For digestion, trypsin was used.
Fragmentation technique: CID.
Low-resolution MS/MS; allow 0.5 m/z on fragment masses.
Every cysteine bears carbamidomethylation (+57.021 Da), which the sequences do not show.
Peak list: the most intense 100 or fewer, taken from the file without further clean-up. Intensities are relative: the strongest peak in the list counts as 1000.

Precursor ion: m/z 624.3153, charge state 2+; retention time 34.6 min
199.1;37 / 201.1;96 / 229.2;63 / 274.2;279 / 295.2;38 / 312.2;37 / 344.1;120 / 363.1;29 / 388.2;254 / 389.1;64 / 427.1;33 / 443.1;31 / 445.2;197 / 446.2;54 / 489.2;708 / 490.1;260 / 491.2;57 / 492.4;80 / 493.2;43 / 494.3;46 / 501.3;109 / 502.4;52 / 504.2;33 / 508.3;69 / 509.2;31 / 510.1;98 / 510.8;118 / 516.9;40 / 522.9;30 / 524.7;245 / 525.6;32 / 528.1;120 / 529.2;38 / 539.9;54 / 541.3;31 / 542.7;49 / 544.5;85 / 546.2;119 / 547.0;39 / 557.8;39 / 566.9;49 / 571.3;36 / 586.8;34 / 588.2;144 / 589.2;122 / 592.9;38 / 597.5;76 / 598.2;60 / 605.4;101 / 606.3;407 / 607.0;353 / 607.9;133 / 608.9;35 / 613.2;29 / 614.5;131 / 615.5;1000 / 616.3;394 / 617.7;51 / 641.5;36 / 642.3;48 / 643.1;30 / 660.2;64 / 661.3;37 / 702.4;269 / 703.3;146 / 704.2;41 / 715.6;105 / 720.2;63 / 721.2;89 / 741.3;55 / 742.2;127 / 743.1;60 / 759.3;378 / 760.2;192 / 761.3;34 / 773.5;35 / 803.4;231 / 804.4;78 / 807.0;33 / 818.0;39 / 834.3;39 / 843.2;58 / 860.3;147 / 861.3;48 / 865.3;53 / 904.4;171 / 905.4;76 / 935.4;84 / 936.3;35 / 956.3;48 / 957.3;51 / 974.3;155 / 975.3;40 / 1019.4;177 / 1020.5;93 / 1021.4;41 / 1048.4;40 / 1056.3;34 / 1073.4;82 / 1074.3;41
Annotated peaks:
y2 +VR 274.2
y3 +N 388.2
y4 +T 489.2
y5 +V 588.2
y6 +N 702.4
y7 +T 803.4
y8 +T 904.4
y9 +D 1019.4
y9++ 510.1
b2 +DL 229.2
b3 +D 344.1
b4 +T 445.2
b5 +T 546.2
b6 +N 660.2
b7 +V 759.3
b8 +T 860.3
b9 +N 974.3
b10 +V 1073.4
y5-NH3 571.3
y9-H2O++ 501.3
b4-H2O 427.1
b5-H2O 528.1
b6-H2O 642.3
b7-H2O 741.3
b7-NH3 742.2
b8-NH3 843.2
b9-H2O 956.3
b9-NH3 957.3
a2 201.1
parent-H2O++ 615.5
y3 isotope 389.1
b4 isotope 446.2
y4 isotope 490.1
b5-H2O isotope 529.2
b5 isotope 547.0
y6 isotope 703.3
b7-NH3 isotope 743.1
b7 isotope 760.2
y7 isotope 804.4
b8 isotope 861.3
y8 isotope 905.4
b9 isotope 975.3
y9 isotope 1020.5
b10 isotope 1074.3
Best hit: DLDTTNVTNVR
Probability correct: 99%
Elemental formula: C50H86N16O21
Calculated mass: 1246.6153 Da
Share of listed intensity explained: 61%
Bonds covered: 9 of 10
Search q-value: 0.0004
Observed mass: 1246.616 Da
Order not fixed by the main ion series: D1-L2